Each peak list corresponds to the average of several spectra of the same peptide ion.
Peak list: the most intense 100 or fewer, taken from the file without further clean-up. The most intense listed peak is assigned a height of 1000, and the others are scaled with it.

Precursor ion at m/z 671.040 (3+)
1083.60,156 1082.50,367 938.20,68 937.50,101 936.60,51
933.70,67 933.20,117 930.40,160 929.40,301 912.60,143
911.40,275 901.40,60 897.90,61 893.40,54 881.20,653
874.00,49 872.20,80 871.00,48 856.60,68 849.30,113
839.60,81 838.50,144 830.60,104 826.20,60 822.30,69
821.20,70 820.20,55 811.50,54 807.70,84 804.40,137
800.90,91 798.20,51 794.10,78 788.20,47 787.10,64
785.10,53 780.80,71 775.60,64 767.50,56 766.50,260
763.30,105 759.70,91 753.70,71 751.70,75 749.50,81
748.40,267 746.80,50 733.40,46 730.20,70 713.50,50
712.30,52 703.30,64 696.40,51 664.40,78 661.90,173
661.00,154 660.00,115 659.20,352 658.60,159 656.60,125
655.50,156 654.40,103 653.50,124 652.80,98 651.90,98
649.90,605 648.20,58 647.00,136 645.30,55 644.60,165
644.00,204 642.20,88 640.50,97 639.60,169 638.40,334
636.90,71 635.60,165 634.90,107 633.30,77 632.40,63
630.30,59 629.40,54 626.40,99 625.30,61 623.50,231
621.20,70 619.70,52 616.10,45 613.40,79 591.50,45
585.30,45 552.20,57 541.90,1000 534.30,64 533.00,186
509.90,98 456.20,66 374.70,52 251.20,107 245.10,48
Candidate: HITSLLTYPM[+15.9949]SIGAILHK, probability 0.99
Intensity explained: 43%; Protein: Protein mss51 (mss51, Q9UTB4); Residues: 137-154; Order not fixed by the main ion series: L6-T7, P9-M10, S11-I12, G13-H17
Identified fragments: y(6) at 638.40, y(8) at 838.50, y(10) at 1082.50, y(10)^2+ at 541.90, y(11)^2+ at 623.50, y(14)^2+ at 787.10, y(15)^2+ at 830.60, y(16)^2+ at 881.20, y(17)^2+ at 937.50, b(2) at 251.20, b(5) at 552.20, b(7) at 766.50, b(8) at 929.40, b(17)^2+ at 933.20, b(5)-18 at 534.30, b(7)-18 at 748.40, b(8)-18 at 911.40, y(6) isotope at 639.60, b(7)-18 isotope at 749.50, b(7) isotope at 767.50, y(8) isotope at 839.60, b(8)-18 isotope at 912.60, b(8) isotope at 930.40, y(10) isotope at 1083.60

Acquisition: The sample originates from Schizosaccharomyces pombe. Fragment ions were generated by CID. Fragment m/z values are accurate only to about 0.5.